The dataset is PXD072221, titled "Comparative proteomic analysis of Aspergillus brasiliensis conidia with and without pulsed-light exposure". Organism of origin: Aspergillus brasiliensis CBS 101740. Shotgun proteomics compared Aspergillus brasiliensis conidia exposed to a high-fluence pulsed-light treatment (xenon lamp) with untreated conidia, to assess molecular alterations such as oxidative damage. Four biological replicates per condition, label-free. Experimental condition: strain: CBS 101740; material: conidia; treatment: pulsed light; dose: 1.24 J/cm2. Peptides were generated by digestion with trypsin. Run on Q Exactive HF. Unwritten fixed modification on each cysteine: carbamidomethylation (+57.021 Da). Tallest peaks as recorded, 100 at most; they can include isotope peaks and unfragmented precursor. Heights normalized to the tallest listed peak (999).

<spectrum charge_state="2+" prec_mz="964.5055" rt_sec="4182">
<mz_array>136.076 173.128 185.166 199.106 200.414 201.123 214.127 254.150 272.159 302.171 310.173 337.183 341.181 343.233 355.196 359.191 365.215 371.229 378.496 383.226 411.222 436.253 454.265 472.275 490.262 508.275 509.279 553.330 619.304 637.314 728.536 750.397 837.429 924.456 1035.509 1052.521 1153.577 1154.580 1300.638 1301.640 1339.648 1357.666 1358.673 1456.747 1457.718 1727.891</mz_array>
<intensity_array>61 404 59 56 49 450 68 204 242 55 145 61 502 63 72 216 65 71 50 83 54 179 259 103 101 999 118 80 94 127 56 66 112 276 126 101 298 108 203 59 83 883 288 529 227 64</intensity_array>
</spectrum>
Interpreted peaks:
310.173 → y2 +YK
411.222 → y3 +T
508.275 → y4 +P
637.314 → y5 +E
750.397 → y6 +L
837.429 → y7 +S
924.456 → y8 +S
1052.521 → y9 +Q
1153.577 → y10 +T
1300.638 → y11 +F
1357.666 → y12 +G
1456.747 → y13 +V
490.262 → y4-H2O
619.304 → y5-H2O
1035.509 → y9-NH3
1339.648 → y12-H2O
173.128 → internal SL-CO
199.106 → internal PT
201.123 → internal SL
136.076 → Y immonium
509.279 → y4 13C
1154.580 → y10 13C
1301.640 → y11 13C
1358.673 → y12 13C
Peptide matches:
1) VVCIVGFTQSSLEPTYK	90%
Modifications: only the fixed ones
Explained intensity: 67%
Bonds covered: 12 of 16
From protein: Nucleoside phosphorylase domain-containing protein (ASPBRDRAFT_656341, A0A1L9V2I8)
Position in protein: 157-173
Taxon: Aspergillus brasiliensis
Precursor neutral mass: 1926.996 Da
Specificity: one end was not made by the enzyme
Order not shown by the fragments: V1-I4, Y16-K17